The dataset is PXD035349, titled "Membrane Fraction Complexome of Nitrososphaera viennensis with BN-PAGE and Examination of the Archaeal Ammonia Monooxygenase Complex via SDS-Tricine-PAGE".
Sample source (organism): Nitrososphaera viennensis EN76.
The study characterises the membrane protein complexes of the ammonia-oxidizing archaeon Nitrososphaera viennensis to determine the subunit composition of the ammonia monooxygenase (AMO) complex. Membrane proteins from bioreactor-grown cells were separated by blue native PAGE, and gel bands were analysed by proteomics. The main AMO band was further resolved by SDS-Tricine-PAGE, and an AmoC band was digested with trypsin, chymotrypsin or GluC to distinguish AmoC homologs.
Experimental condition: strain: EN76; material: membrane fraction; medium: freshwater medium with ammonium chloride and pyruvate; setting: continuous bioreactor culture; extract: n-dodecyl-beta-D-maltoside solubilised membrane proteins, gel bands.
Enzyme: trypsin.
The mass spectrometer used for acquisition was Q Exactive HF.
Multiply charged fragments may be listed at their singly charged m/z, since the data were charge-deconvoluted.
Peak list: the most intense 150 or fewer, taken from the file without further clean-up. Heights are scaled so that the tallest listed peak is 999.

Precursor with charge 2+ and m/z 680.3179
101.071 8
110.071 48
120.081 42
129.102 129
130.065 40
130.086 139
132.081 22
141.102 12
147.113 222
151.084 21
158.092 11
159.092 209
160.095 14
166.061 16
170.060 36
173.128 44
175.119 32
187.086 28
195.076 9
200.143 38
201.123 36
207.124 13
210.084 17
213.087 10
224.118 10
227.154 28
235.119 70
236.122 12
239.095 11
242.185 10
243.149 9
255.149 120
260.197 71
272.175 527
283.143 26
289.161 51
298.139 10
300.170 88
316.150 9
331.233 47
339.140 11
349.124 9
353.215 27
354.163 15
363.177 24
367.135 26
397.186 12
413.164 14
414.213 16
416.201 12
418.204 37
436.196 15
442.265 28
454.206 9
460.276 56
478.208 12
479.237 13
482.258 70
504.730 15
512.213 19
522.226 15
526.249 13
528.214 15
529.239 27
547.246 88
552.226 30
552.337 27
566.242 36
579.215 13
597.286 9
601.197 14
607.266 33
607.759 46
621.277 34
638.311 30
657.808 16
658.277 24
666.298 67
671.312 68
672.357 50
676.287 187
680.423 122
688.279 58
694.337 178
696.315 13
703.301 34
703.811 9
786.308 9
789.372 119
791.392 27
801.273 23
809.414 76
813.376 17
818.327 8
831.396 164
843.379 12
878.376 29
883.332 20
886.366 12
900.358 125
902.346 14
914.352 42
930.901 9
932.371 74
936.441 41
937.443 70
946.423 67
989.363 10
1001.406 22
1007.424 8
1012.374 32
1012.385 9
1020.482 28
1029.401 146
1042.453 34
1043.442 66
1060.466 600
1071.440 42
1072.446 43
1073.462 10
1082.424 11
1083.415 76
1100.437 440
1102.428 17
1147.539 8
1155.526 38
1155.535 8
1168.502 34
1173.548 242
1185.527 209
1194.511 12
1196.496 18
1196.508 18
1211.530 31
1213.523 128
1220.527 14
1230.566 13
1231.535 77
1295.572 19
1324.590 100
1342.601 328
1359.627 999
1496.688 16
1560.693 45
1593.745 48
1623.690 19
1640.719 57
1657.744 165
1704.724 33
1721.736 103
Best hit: WINDHPDEALK with a sodium ion in place of a proton (+21.982 Da) (unlocalised) - fairly high, 90%
Protein match: ABC uptake transporter, substrate-binding protein (NVIE_024150, A0A060HND3)
Labelled peaks: 1359.63 precursor, 1060.47 y9, 272.18 a2, 1100.44 b9, 1173.55 y10, 147.11 y1, 159.09 immonium W, 1185.53 a10, 694.34 y6, 831.40 y7, 1029.40 b8, 130.09 y1-NH3, 129.10 y1-H2O, 1213.52 b10, 900.36 b7, 300.17 b2, 1083.42 b9-NH3, 260.20 y2, 235.12 int(HP), 671.31 precursor-H2O++, 666.30 b5, 946.42 y8, 1043.44 y9-NH3, 460.28 y4, 110.07 immonium H, 331.23 y3, 1072.45 a9, 1042.45 y9-H2O, 607.27 b10++, 1012.37 b8-NH3, 442.27 y4-H2O, 529.24 b4, 367.14 int(NDH), 1001.41 a8, 883.33 b7-NH3, 512.21 b4-NH3, 1196.50 b10-NH3, 414.21 b3, 522.23 y9-NH3++, 160.10 immonium W M+1, 207.12 int(HP-CO), 397.19 b3-NH3, 236.12 int(HP) M+1, 416.20 y7++, 1082.42 b9-H2O, 242.19 y2-H2O, 597.29 y5, 1155.54 y10-H2O